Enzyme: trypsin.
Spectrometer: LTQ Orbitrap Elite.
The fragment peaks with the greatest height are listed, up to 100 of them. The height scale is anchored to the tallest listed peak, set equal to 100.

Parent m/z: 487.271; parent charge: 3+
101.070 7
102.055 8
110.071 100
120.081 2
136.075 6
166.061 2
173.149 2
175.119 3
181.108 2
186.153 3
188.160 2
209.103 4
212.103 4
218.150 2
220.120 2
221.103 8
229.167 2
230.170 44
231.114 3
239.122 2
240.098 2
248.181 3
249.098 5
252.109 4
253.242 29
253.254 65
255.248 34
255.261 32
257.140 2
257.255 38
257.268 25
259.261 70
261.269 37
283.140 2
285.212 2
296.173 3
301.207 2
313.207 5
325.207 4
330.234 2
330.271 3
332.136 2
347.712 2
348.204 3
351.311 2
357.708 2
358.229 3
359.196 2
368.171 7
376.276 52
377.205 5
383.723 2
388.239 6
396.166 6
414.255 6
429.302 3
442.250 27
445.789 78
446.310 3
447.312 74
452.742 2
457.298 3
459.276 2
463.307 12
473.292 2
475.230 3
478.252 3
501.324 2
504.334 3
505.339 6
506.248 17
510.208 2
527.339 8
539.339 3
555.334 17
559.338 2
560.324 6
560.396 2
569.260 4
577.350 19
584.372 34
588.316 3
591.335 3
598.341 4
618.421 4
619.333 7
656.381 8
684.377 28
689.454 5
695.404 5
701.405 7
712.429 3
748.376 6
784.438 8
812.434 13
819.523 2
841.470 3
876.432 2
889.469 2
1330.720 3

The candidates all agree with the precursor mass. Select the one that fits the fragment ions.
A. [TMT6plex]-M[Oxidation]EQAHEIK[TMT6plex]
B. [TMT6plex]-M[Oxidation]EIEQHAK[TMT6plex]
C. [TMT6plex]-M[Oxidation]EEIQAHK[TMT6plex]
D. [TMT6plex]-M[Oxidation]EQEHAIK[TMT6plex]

B, [TMT6plex]-M[Oxidation]EIEQHAK[TMT6plex]. Matches (b and y ions) = 3 for A, 10 for B, 7 for C and 4 for D.

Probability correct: 99%
Peak assignments:
  110.071 Imm-H
  447.312 y2
  376.276 y1
  230.170 tag ion
  584.372 y3
  684.377 b4-CH4SO
  442.250 b2-CH4SO
  506.248 b2
  555.334 b3-CH4SO
  812.434 b5-CH4SO
  102.055 Imm-E
  619.333 b3
  101.070 Imm-Q
  748.376 b4
  377.205 b1
  695.404 y4-NH3
  348.204 y4-NH3++
  429.302 y2-H2O
  478.252 a2
  841.470 y5
  591.335 a3
  712.429 y4
  876.432 b5